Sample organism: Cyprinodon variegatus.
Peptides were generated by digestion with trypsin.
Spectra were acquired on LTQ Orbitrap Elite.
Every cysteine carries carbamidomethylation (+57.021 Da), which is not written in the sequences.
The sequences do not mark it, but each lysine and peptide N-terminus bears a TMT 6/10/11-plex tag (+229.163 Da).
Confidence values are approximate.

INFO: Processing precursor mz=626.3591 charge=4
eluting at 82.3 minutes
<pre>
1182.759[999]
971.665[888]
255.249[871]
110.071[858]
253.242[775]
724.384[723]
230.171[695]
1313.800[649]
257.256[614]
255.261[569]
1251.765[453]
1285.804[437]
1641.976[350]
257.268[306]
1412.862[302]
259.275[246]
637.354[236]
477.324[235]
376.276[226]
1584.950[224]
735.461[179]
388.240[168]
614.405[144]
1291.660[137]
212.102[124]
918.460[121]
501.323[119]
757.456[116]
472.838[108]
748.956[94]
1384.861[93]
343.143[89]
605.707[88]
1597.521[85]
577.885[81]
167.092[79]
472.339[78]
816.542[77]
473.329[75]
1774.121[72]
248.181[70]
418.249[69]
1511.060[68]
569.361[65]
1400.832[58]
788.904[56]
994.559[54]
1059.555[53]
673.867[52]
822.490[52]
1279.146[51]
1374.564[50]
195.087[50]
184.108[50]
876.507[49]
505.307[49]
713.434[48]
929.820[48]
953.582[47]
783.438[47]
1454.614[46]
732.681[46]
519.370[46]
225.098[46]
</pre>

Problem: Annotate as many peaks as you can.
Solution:
  376.28 y1 +K
  477.32 y2 +T
  637.35 y3 +C
  724.38 y4 +S
  918.46 y6 +GH
  388.24 b2 +GT
  501.32 b3 +L
  614.41 b4 +L
  971.67 b5 +K
  1182.76 b7 +PN
  1313.80 b8 +M
  1412.86 b9 +V
  757.46 b10^2 +T
  1584.95 b11 +A
  1641.98 b12 +G
  473.33 a3
  1285.80 a8
  167.09 int GH-CO
  184.11 int PN-CO
  195.09 int GH
  212.10 int PN
  225.10 int HS
  343.14 int PNM
  569.36 int KPN
  110.07 immonium H
  230.17 tag ion

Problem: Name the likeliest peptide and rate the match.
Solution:
1) GTLLKPNMVTAGHSCTK: 99%

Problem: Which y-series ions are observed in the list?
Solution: y1, y2, y3, y4 and y6.

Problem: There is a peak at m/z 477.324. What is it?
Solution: The signal at m/z 477.324 is annotated y2: the last 2 residues (TK), charge 1+.

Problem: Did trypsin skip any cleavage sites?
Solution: It has none.

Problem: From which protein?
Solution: Fructose-bisphosphate aldolase (A0A3Q2EIU3), residues 227 to 243; it is shared, with other genes numbering 1.